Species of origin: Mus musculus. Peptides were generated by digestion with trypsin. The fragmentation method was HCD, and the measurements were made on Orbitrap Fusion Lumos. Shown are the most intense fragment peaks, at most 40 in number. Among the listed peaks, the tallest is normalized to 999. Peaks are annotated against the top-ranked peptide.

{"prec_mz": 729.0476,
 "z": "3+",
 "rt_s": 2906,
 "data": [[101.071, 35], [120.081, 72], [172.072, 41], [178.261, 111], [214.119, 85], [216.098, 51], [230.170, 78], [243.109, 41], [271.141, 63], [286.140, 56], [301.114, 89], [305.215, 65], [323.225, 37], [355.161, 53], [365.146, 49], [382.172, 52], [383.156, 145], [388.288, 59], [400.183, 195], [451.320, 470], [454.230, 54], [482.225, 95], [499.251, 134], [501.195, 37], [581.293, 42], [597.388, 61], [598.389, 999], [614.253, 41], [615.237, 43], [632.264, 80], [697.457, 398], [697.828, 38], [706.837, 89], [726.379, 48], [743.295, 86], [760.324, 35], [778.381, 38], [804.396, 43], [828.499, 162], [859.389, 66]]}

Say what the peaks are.
101.07 imm. Q, 120.08 imm. F, 172.07 internal NG, 214.12 b2+, 216.10 internal QS, 243.11 internal NQ, 271.14 b3+, 286.14 internal GEV, 301.11 internal NGE, 305.22 tag ion, 382.17 b4-H2O+, 383.16 b4-NH3+, 400.18 b4+, 451.32 y1+, 482.23 b5-NH3+, 499.25 b5+, 581.29 b6-NH3+, 598.39 y2+, 697.46 y3+, 726.38 b7+, 828.50 y4+

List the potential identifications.
- VNGEVVQSSNTNQMVFK[TMTpro], probability 98%

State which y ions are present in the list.
y1, y2, y3 and y4.